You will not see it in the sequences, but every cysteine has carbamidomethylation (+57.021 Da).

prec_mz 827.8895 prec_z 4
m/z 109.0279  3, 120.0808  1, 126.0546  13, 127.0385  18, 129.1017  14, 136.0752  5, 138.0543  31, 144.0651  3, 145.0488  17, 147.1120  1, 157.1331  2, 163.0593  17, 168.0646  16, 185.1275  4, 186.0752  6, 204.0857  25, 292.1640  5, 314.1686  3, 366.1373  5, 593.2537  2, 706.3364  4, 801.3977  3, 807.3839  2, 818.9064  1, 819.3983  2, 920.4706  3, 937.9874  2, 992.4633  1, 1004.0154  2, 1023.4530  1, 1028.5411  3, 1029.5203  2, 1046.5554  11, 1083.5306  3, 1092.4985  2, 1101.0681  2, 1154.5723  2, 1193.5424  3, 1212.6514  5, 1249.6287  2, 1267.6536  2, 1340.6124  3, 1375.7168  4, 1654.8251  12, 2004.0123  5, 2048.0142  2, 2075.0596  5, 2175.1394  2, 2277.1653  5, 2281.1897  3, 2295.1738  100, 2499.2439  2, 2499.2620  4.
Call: YKEGDLTLYAINLHN(HexNAc2Hex5)VTK
Est. probability: 0.90
Lower-ranked matches: none in contention
Elemental formula: C141H226N26O64; Calculated mass: 3307.5229 Da; Mass error: +1.8 ppm; Explained intensity: 62%; Backbone bonds with an ion: 9 of 17; Protein: Heparanase (HPSE, Q9Y251); Observed mass: 3307.529 Da; Order not shown by the fragments: Y1-K2, E3-D5, N12-T17
Peak labels:
2295.1738  Y1
138.0543  HexNAc fragment oxonium
204.0857  HexNAc oxonium
168.0646  HexNAc-2H2O oxonium
129.1017  y1-H2O
1046.5554  Y0²⁺
186.0752  HexNAc-H2O oxonium
292.1640  b2
136.0752  imm Y
366.1373  HexHexNAc oxonium
185.1275  internal-AI
706.3364  b6
920.4706  b8
144.0651  HexNAc fragment oxonium
1083.5306  b9
593.2537  b5
807.3839  b7
157.1331  internal-AI-CO
1154.5723  b10
1267.6536  b11
147.1120  y1

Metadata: The sample comes from Homo sapiens. Experimental condition: strain: peripheral blood mononuclear cells; material: whole cell lysate; extract: affinity pull-down on immobilised UNC0965 (biotinylated UNC0638). The sample was digested using trypsin. Source instrument: Q Exactive. The software merged each recognised isotope cluster into one peak at charge 1.